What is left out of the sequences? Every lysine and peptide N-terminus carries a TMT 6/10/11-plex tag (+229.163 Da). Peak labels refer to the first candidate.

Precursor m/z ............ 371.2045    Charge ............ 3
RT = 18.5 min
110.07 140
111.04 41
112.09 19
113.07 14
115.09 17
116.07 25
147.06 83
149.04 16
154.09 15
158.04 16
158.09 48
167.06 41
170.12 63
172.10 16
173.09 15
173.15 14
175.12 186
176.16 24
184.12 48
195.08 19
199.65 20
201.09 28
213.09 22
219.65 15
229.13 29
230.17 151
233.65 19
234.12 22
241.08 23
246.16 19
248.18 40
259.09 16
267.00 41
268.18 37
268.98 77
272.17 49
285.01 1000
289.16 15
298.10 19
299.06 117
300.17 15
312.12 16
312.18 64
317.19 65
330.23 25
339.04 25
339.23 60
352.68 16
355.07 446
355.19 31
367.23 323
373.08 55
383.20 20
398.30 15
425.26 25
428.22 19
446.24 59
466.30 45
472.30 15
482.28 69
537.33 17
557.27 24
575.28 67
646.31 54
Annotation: 175.12 [y1 +R]; 246.16 [y2 +A]; 317.19 [y3 +A]; 446.24 [y4 +E]; 575.28 [y5 +E]; 646.31 [y6 +A]; 367.23 [b1 +H]; 184.12 [b1^2]; 466.30 [b2 +V]; 233.65 [b2^2]; 537.33 [b3 +A]; 158.09 [y1-17]; 229.13 [y2-17]; 300.17 [y3-17]; 428.22 [y4-18]; 557.27 [y5-18]; 339.23 [a1]; 110.07 [imm H]; 112.09 [imm R-17]; 230.17 [tag ion]
Peptide call: HVAEEAAR
Reliability: near certain
Formula: C44[13C]4H79N14[15N]O15
Monoisotopic mass: 1110.5985 Da
Intensity explained: 34%
Protein's organism: Equus caballus
Neutral mass: 1110.592 Da

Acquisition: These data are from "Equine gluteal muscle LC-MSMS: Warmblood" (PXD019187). The sample was sourced from Equus caballus. Protein digestion was performed with trypsin. Acquisition instrument: Q Exactive HF.